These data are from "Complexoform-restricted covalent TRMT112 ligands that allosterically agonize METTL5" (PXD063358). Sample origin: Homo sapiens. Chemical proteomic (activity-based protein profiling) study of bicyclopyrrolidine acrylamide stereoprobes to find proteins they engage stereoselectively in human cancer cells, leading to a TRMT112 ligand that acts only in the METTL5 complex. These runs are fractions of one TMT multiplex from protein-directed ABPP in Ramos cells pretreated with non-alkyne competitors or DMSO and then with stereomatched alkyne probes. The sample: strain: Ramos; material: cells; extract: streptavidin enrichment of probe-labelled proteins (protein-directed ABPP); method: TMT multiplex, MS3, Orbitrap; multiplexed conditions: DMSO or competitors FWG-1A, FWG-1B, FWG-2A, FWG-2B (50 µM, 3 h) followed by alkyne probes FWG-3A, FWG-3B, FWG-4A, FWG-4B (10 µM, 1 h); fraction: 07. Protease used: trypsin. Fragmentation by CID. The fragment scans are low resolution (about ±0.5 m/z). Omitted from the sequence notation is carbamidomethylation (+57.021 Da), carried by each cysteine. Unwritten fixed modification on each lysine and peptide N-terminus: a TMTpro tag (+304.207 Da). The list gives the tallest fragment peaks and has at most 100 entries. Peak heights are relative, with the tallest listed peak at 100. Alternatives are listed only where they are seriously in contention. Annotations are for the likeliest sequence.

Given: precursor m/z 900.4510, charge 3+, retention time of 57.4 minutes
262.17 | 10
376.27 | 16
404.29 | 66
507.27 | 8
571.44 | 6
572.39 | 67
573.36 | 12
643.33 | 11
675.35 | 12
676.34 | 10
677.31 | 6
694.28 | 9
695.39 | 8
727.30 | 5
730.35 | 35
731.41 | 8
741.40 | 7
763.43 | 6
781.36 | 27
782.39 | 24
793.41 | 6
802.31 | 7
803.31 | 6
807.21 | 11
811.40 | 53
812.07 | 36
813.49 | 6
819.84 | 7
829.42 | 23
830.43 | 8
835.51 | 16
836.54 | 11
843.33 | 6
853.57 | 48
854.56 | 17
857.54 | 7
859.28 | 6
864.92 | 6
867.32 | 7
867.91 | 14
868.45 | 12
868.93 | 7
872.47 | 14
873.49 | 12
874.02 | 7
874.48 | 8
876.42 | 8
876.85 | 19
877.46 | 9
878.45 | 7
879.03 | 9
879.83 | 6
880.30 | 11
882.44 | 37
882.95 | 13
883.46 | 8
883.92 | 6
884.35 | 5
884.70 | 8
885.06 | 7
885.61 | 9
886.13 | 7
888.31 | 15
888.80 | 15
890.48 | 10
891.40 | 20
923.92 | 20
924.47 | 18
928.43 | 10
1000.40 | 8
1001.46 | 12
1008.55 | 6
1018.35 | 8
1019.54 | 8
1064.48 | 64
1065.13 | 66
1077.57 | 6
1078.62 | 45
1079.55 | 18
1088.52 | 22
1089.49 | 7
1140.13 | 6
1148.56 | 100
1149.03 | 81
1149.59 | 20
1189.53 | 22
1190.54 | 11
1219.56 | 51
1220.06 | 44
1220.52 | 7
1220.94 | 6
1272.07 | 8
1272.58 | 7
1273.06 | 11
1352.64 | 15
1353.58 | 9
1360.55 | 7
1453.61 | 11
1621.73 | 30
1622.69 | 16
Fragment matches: y21 2+ = 1148.56 | b3 = 572.39 | b1 = 404.29 | y19 2+ = 1064.48 | y14 2+ = 811.40 | b20 2+ = 1219.56 | b6 = 853.57 | b8 = 1078.62 | y6 = 730.35 | y14 = 1621.73 | y7 = 829.42 | y10 = 1189.53 | y9 = 1088.52 | y16 2+ = 923.92 | b8 iso1 = 1079.55 | b6 iso1 = 854.56 | y14 iso1 = 1622.69 | a1 = 376.27 | b6-H2O = 835.51 | y11 = 1352.64 | b3 iso1 = 573.36 | y10 iso1 = 1190.54 | y12 = 1453.61 | y5 = 643.33 | y2 = 262.17 | y8 = 928.43 | y11 iso1 = 1353.58 | b14-H2O 2+ = 877.46 | y7 iso1 = 830.43 | y6 iso1 = 731.41 | y9 iso1 = 1089.49 | y12 2+ = 727.30
Candidate sequences: {"VPAPPSPQPATYTCVVSHEDSR": 0.99}
Calculated mass: 2698.3346 Da; Precursor mass error: -1.3 ppm; Bond coverage: 13 of 21; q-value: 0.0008; Residues the ladder does not order: P2-A3, P4-S6, P7-Q8, P9-A10, H18-D20, S21-R22